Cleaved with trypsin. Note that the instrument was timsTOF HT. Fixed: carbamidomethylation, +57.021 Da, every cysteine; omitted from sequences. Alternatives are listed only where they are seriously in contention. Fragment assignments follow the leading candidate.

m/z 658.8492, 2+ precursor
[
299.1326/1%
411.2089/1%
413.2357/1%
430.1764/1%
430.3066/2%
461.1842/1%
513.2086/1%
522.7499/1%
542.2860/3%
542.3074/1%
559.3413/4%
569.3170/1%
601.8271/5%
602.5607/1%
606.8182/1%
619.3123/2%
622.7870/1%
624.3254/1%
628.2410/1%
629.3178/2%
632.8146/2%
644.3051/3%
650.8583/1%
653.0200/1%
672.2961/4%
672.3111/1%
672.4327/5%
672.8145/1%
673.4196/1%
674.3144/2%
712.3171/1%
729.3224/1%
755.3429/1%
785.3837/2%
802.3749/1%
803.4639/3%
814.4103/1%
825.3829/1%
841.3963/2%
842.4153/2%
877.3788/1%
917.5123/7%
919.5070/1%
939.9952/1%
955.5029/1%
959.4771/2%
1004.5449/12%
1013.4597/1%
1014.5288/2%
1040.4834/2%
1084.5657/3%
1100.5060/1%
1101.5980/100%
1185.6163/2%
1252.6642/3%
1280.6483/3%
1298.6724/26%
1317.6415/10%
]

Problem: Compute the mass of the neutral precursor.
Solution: 1315.684 Da, where the mass equals 2 times (m/z − 1.00728).

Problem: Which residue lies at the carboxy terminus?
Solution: Lysine, K.

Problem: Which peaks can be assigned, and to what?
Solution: 430.3066: y(4); 559.3413: y(5) +E; 672.4327: y(6) +L; 803.4639: y(7) +M; 917.5123: y(8) +N; 1004.5449: y(9) +S; 1101.5980: y(10) +P; 601.8271: y(11) 2+ +T; 1084.5657: y(10)-NH3; 542.3074: y(10)-H2O 2+; 1185.6163: y(11)-NH3; 628.2410: b(6)-NH3; 1040.4834: b(10)-NH3; 299.1326: internal PSN; 430.1764: internal PSNM

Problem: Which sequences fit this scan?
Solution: NTPSNMLELGIK
Confidence: 99%

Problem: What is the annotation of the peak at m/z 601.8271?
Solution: m/z 601.8271 is due to y(11) 2+, that is, the last 11 residues (TPSNMLELGIK), charge 2+.

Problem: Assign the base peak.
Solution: The peak at m/z 1101.5980 is the ion y(10), which here means the last 10 residues (PSNMLELGIK), charge 1+.